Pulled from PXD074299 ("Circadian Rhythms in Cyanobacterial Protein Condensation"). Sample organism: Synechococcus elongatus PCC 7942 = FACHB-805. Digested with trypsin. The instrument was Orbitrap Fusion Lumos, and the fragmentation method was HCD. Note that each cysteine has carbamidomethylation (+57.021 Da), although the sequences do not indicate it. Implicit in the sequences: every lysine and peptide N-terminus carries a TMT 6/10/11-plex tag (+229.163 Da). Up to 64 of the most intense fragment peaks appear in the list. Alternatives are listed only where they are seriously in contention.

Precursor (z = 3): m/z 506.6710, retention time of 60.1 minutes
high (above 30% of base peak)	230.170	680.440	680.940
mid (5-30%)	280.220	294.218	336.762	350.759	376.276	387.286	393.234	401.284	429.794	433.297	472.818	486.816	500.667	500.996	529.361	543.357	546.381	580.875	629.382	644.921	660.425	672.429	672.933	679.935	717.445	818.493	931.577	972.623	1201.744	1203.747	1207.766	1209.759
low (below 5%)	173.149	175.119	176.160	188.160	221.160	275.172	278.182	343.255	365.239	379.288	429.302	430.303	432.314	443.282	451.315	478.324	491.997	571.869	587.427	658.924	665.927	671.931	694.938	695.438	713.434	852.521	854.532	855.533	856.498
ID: KITGNIGK [0.99]
Error: +0.1 ppm
Matched intensity: 37%
Bonds covered: 7 of 7
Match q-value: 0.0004
Protein's organism: Synechococcus elongatus
Peaks accounted for: 376.276 [y(1) +K]; 433.297 [y(2) +G]; 546.381 [y(3) +I]; 660.425 [y(4) +N]; 717.445 [y(5) +G]; 818.493 [y(6) +T]; 931.577 [y(7) +I]; 587.427 [b(1) +K]; 294.218 [b(1)^2]; 350.759 [b(2)^2 +I]; 401.284 [b(3)^2 +T]; 429.794 [b(4)^2 +G]; 972.623 [b(5) +N]; 486.816 [b(5)^2]; 543.357 [b(6)^2 +I]; 571.869 [b(7)^2 +G]; 500.667 [precursor-H2O^3]; 500.996 [precursor-NH3^3]; 230.170 [cleaved tag]; 430.303 [b(4)^2 M+1]